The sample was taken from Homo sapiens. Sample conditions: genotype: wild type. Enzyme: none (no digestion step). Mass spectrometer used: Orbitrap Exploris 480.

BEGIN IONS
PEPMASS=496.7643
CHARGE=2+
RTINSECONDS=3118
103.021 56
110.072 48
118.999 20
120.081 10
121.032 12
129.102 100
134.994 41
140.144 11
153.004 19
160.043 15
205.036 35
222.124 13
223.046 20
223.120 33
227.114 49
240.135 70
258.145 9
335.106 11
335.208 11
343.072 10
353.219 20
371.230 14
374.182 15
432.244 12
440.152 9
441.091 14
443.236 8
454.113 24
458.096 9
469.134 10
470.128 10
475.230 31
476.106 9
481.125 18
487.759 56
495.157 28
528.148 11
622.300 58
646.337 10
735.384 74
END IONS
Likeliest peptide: EKLFTFHA
Confidence: confident
Mods: none
Chemical formula: C48H69N11O12
Theoretical neutral mass: 991.5127 Da
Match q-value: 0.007
Taxon: Bos taurus
Measured neutral mass: 991.514 Da
Stretches of unproven order: H7-A8
Matched peaks: 735.384 [y6], 240.135 [b2-H2O], 622.300 [y5], 487.759 [p-H2O++], 227.114 [y2], 110.072 [imm H], 475.230 [y4], 353.219 [b3-H2O], 374.182 [y3], 371.230 [b3], 432.244 [y7++], 120.081 [imm F], 258.145 [b2], 443.236 [b7-H2O++]